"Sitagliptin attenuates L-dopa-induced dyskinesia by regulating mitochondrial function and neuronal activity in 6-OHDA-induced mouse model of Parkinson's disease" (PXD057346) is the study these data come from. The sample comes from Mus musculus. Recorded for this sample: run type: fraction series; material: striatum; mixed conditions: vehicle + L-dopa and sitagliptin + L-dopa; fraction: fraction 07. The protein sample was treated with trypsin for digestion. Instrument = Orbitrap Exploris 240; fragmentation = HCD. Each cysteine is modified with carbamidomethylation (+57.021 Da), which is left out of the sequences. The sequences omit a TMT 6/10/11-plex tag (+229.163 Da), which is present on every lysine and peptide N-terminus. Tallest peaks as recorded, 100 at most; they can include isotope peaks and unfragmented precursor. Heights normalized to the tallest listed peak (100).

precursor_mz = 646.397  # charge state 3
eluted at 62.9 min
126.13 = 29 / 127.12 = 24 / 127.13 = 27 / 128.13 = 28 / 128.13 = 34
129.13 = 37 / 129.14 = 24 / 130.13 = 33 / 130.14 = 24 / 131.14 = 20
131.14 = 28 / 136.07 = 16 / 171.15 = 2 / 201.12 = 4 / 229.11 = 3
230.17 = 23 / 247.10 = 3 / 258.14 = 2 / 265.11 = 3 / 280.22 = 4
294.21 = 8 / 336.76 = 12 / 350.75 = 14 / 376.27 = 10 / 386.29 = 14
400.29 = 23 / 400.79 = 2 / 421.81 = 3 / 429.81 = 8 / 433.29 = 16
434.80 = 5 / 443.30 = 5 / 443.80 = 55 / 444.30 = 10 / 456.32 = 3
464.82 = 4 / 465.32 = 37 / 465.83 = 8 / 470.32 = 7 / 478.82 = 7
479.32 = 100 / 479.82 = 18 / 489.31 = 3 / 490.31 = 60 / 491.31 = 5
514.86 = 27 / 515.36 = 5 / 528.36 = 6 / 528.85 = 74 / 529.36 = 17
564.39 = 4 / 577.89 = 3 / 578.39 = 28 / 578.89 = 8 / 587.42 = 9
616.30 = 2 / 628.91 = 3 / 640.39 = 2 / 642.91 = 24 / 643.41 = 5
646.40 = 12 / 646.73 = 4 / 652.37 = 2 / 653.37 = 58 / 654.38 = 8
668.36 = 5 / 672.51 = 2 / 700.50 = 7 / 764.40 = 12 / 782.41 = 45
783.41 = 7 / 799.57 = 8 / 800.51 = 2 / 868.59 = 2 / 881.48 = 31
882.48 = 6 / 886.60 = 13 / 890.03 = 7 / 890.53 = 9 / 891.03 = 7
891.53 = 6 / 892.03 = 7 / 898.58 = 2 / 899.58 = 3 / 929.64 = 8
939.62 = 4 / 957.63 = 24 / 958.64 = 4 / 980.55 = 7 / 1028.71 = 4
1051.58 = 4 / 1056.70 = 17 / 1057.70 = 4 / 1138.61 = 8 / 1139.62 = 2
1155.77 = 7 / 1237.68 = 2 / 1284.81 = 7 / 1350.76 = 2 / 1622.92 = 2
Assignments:
y(1) +K	376.27
y(2) +G	433.29
y(3) +G	490.31
y(4) +Y	653.37
y(5) +E	782.41
y(6) +V	881.48
y(7) +V	980.55
y(8) +A	1051.58
y(9) +S	1138.61
y(10) +V	1237.68
y(11) +L	1350.76
b(1) +K	587.42
b(1) 2+	294.21
b(2) +L	700.50
b(2) 2+	350.75
b(3) +V	799.57
b(3) 2+	400.29
b(4) +S	886.60
b(4) 2+	443.80
b(5) +A	957.63
b(5) 2+	479.32
b(6) +V	1056.70
b(6) 2+	528.85
b(7) +V	1155.77
b(7) 2+	578.39
b(8) +E	1284.81
b(8) 2+	642.91
y(5)-H2O	764.40
b(4)-H2O	868.59
b(4)-H2O 2+	434.80
b(5)-H2O	939.62
b(5)-H2O 2+	470.32
a(2)	672.51
a(5)	929.64
a(6)	1028.71
precursor-H2O 3+	640.39
precursor 3+	646.40
int(VE-CO)	201.12
int(VE)	229.11
int(VSA)	258.14
Imm-Y	136.07
tag ion	230.17
reporter ion	126.13
reporter ion	127.12
reporter ion	127.13
reporter ion	128.13
reporter ion	128.13
reporter ion	129.13
reporter ion	129.14
reporter ion	130.13
reporter ion	130.14
reporter ion	131.14
reporter ion	131.14
b(3) 2+ 13C	400.79
b(4) 2+ 13C	444.30
b(5) 2+ 13C	479.82
y(3) 13C	491.31
b(6) 2+ 13C	529.36
b(7) 2+ 13C	578.89
b(8) 2+ 13C	643.41
precursor 3+ 13C	646.73
y(4) 13C	654.38
y(5) 13C	783.41
y(6) 13C	882.48
b(5) 13C	958.64
b(6) 13C	1057.70
y(9) 13C	1139.62
Assignment: KLVSAVVEYGGK
Estimated confidence: firm, 99%
Other possibilities: n/a
Elemental formula: C81[13C]12H156N17[15N]3O23
Monoisotopic mass: 1936.1966 Da
Matched intensity: 84%
Cleavages seen: 11 of 11